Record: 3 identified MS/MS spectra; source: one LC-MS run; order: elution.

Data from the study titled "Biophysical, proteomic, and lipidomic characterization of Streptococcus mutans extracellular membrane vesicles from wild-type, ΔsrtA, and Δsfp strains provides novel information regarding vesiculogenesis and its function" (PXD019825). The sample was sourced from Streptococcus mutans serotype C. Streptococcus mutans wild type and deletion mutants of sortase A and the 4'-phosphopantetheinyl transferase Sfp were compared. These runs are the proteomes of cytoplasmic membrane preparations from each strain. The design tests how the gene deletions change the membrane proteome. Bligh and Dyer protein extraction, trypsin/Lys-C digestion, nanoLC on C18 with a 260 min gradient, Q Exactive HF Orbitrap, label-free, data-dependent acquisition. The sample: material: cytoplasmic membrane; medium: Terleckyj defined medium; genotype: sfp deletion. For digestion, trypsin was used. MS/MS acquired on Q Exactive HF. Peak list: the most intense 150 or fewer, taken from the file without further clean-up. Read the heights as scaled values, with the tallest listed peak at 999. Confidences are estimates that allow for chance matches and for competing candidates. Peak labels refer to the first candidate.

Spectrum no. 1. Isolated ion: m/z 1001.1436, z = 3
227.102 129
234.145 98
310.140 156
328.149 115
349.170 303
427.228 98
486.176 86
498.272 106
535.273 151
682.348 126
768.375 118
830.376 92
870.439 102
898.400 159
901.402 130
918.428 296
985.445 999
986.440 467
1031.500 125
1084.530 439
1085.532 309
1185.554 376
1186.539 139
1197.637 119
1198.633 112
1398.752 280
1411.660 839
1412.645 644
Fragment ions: y3 at 349.170; y5 at 535.273; y6 at 682.348; y8 at 898.400; y9 at 985.445; y10 at 1084.530; y11 at 1185.554; y13 at 1411.660; b4 at 427.228; b5 at 498.272; b9 at 918.428; b10 at 1031.500; b8-NH3 at 830.376; b9-NH3 at 901.402; PE internal at 227.102; PET-H2O internal at 310.140; PET internal at 328.149; y9 isotope at 986.440; y10 isotope at 1085.532
Proposed peptide: AIQNAGYEAIIMNSNPETVSTDFSVSDK - 90%
Elemental formula: C128H201N33O48S
Neutral mass: 3000.409 Da

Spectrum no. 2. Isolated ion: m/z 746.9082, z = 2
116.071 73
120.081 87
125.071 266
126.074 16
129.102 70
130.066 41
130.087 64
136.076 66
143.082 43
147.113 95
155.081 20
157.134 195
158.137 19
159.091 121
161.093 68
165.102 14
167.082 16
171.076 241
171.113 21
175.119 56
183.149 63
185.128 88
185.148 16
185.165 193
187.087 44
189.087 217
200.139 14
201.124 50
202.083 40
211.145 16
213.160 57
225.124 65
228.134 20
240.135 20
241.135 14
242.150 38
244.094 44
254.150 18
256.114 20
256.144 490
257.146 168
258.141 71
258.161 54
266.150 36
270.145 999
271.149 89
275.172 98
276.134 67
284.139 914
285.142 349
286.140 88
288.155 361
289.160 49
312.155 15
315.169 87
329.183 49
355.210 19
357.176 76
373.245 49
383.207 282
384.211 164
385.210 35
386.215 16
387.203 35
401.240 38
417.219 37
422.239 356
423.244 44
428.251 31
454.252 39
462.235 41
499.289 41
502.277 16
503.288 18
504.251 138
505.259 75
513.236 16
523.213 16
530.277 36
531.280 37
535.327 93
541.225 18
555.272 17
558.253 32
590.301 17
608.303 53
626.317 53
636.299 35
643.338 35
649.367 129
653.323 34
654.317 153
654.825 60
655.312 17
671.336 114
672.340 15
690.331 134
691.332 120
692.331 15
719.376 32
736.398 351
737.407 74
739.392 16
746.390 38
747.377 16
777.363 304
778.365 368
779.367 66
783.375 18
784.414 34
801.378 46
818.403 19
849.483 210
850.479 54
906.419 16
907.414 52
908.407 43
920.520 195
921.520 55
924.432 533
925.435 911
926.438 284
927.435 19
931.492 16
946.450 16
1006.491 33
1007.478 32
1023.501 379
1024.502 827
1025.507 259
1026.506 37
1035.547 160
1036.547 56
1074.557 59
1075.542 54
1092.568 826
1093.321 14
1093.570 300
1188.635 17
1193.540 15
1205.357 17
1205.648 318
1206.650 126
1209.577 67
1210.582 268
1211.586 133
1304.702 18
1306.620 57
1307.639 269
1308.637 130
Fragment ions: y1 at 147.113; y2 at 275.172; y3 at 422.239; y4 at 535.327; y5 at 649.367; y6 at 736.398; y7 at 849.483; y8 at 920.520; y9 at 1035.547; y10 at 1092.568; y11 at 1205.648; b2 at 189.087; b3 at 288.155; b4 at 401.240; y1-H2O at 129.102; y1-NH3 at 130.087; y6-NH3 at 719.376; y10-H2O at 1074.557; y10-NH3 at 1075.542; y11-NH3 at 1188.635; b2-H2O at 171.076; b3-H2O at 270.145; b6-H2O at 555.272; b7-H2O at 626.317; b8-H2O at 739.392; a2 at 161.093; a4 at 373.245; GDA internal at 244.094; IGD internal at 286.140; LSN internal at 315.169; IGDA internal at 357.176; VIGD internal at 385.210; LSNI internal at 428.251; SNIF internal at 462.235; imm F at 120.081; b3-H2O isotope at 271.149; VIGD internal isotope at 386.215; y3 isotope at 423.244; y6 isotope at 737.407; y7 isotope at 850.479; y8 isotope at 921.520; y9 isotope at 1036.547; y10 isotope at 1093.570; y11 isotope at 1206.650
Proposed peptide: STVIGDALSNIFQK - 90%
Elemental formula: C66H109N17O22
Neutral mass: 1491.802 Da
Likely also present: AIPWVFSWSQNR/2 at m/z 745.88, with y1 at 175.119; b2 at 185.128; y2 at 289.160; y3 at 417.219; y4 at 504.251; y5 at 690.331; y6 at 777.363; y7 at 924.432; y8 at 1023.501; y9 at 1209.577

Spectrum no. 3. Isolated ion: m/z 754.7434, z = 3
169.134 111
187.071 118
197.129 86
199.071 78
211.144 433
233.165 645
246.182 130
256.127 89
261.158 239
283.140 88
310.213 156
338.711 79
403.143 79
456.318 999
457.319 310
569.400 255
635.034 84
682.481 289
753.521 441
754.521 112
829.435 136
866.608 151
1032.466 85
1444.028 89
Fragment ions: y2 at 246.182; y4 at 456.318; y5 at 569.400; y6 at 682.481; y8 at 866.608; b2 at 261.158; a2 at 233.165; LP internal at 211.144; ANP internal at 283.140; PLV internal at 310.213; y4 isotope at 457.319
Proposed peptide: FIANPGC(+57.02)YATATELALLPLVK - 90%
Elemental formula: C105H168N24O29S
Neutral mass: 2261.208 Da